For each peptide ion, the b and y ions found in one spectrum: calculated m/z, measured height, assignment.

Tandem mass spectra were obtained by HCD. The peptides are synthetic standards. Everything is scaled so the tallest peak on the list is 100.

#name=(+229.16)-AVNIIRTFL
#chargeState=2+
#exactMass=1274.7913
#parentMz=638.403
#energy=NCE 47
       No.  ProductMz  abundance        ion
         1    975.599          2         y8
         2    876.530          2         y7
         3    762.487          2         y6
         4    740.487          8         b5
         5    649.403          4         y5
         6    627.403         38         b4
         7    536.319          6         y4
         8    514.319        100         b3
         9    448.798          4       b6++
        10    400.276         30         b2
        11    301.207         47         b1
        12    279.170          8         y2
        13    132.102          2         y1

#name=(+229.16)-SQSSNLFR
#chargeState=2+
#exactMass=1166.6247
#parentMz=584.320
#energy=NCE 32
       No.  ProductMz  abundance        ion
         1    851.437         13         y7
         2    846.452         55         b6
         3    733.368         77         b5
         4    723.378         13         y6
         5    636.346         10         y5
         6    619.325         14         b4
         7    532.293         15         b3
         8    445.261         13         b2
         9    435.271          3         y3
        10    322.187          3         y2
        11    317.202         11         b1
        12    175.119        100         y1

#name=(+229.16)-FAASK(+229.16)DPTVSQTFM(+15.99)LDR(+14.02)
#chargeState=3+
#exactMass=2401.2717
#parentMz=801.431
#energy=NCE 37
       No.  ProductMz  abundance        ion
         1   1324.657          3        y11
         2   1078.630          3         b6
         3   1027.488          1         y8
         4    920.006          2      b13++
         5    846.472          4      b12++
         6    795.948          4      b11++
         7    731.919          6      b10++
         8    688.403          9       b9++
         9    638.869          9       b8++
        10    606.345          2         b4
        11    539.818        100       b6++
        12    519.313          5         b3
        13    482.305          3       b5++
        14    448.276          7         b2
        15    417.246          2         y3
        16    377.239          9         b1
        17    304.162          1         y2
        18    189.135         28         y1

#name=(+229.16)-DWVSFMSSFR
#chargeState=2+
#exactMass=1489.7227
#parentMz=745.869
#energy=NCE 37
       No.  ProductMz  abundance        ion
         1   1169.550          8         b8
         2   1146.540         67         y9
         3   1082.518         12         b7
         4    995.486         21         b6
         5    960.461         24         y8
         6    864.445         44         b5
         7    861.392         42         y7
         8    774.360         11         y6
         9    717.377         43         b4
        10    630.345         41         b3
        11    627.292          9         y5
        12    531.276         48         b2
        13    496.251          8         y4
        14    409.219          7         y3
        15    345.197        100         b1
        16    322.187          9         y2
        17    175.119         58         y1

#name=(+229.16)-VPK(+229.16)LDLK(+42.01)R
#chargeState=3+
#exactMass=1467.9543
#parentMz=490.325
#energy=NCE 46
       No.  ProductMz  abundance        ion
         1    686.420         15         y5
         2    573.336         14         y4
         3    570.869         35       y7++
         4    562.876          5       b6++
         5    506.334         78       b5++
         6    458.309        100         y3
         7    448.820          9       b4++
         8    392.278         23       b3++
         9    345.224         13         y2
        10    329.239         93         b1
        11    175.119         99         y1

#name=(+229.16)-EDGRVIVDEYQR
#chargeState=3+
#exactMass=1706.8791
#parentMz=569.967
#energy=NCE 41
       No.  ProductMz  abundance        ion
         1   1021.531         11         y8
         2    922.463         18         y7
         3    809.379         33         y6
         4    767.391          9      b11++
         5    710.310         29         y5
         6    703.362         11      b10++
         7    621.830         36       b9++
         8    617.831         46      y10++
         9    595.283         65         y4
        10    557.309         95       b8++
        11    531.261         18         b3
        12    499.795          8       b7++
        13    474.240         77         b2
        14    466.241         33         y3
        15    450.261          7       b6++
        16    393.719         11       b5++
        17    359.213         23         b1
        18    344.185         40       b4++
        19    175.119        100         y1

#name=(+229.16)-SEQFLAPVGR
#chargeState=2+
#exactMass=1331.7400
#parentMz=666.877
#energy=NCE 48
       No.  ProductMz  abundance        ion
         1    905.493          5         b6
         2    887.510          4         y8
         3    834.456         18         b5
         4    759.451          5         y7
         5    721.372         57         b4
         6    612.383          6         y6
         7    574.303        100         b3
         8    499.299         15         y5
         9    446.245         53         b2
        10    428.262         27         y4
        11    331.209          3         y3
        12    317.202         28         b1
        13    250.153          2       y5++
        14    232.140         15         y2
        15    175.119         53         y1

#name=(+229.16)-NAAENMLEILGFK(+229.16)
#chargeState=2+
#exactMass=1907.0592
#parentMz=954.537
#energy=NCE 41
       No.  ProductMz  abundance        ion
         1   1422.786          1        y10
         2   1385.730          3        b11
         3   1328.708          3        b10
         4   1293.744          3         y9
         5   1215.624         12         b9
         6   1179.701          3         y8
         7   1102.540         55         b8
         8   1048.660          8         y7
         9    973.497         35         b7
        10    935.576         13         y6
        11    860.413         62         b6
        12    806.534         20         y5
        13    729.373        100         b5
        14    693.450         42         y4
        15    615.330         58         b4
        16    590.354          2       y8++
        17    580.366         73         y3
        18    523.344         29         y2
        19    486.287         56         b3
        20    415.250         75         b2
        21    376.276         69         y1
        22    344.213         87         b1

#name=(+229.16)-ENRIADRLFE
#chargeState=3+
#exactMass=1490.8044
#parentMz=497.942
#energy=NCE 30
       No.  ProductMz  abundance        ion
         1    750.378         33         y6
         2    567.307        100       y9++
         3    564.314         33         y4
         4    464.756         67       b6++
         5    359.213         67         b1
         6    315.182         67       b3++

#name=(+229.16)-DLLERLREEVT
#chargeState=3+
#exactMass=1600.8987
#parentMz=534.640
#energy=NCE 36
       No.  ProductMz  abundance        ion
         1    746.404         29         y6
         2    741.927          4      b10++
         3    700.408         39         b4
         4    692.393         36       b9++
         5    633.320         11         y5
         6    629.362        100      y10++
         7    627.872          7       b8++
         8    572.820          7       y9++
         9    571.365         46         b3
        10    563.351          7       b7++
        11    516.278          4       y8++
        12    485.300          7       b6++
        13    458.281         79         b2
        14    451.756         46       y7++
        15    428.758         25       b5++
        16    345.197         68         b1
        17    219.134         11         y2
        18    120.066         64         y1

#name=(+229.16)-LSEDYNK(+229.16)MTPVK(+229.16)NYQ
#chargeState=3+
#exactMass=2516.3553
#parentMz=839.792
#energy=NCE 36
       No.  ProductMz  abundance        ion
         1   1209.650         17         y8
         2   1088.061         17      y14++
         3   1078.609         33         y7
         4    977.562         83         y6
         5    922.511         50      y11++
         6    868.968         17      b11++
         7    781.441         33         y4
         8    770.908         67       b9++
         9    720.384         50       b8++
        10    674.356        100         b4
        11    654.864         50       b7++
        12    559.329         17         b3
        13    430.286         17         b2
        14    343.254         50         b1
        15    147.076         17         y1

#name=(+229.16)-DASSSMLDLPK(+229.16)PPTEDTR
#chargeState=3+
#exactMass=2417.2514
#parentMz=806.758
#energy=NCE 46
       No.  ProductMz  abundance        ion
         1   1269.700          2         y9
         2   1036.482         22         b8
         3    921.455          4         b7
         4    815.389         19         y7
         5    808.371         13         b6
         6    718.337          6         y6
         7    677.330         33         b5
         8    590.298         15         b4
         9    503.266         15         b3
        10    416.234         14         b2
        11    391.194          5         y3
        12    345.197         37         b1
        13    276.167        100         y2
        14    175.119         26         y1

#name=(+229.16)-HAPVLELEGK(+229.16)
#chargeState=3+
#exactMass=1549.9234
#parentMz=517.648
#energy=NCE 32
       No.  ProductMz  abundance        ion
         1    989.598          3         b7
         2    917.551          5         y6
         3    876.514         35         b6
         4    804.466         18         y5
         5    747.471         21         b5
         6    675.424         36         y4
         7    634.387         51         b4
         8    562.340         85         y3
         9    535.319          3         b3
        10    495.303          7       b7++
        11    438.761         76       b6++
        12    438.266         47         b2
        13    433.297        100         y2
        14    376.276         12         y1
        15    374.239         34       b5++
        16    367.229         10         b1
        17    338.216          3       y4++
        18    317.697         61       b4++
        19    268.163         24       b3++
        20    219.637          2       b2++
        21    217.152          2       y2++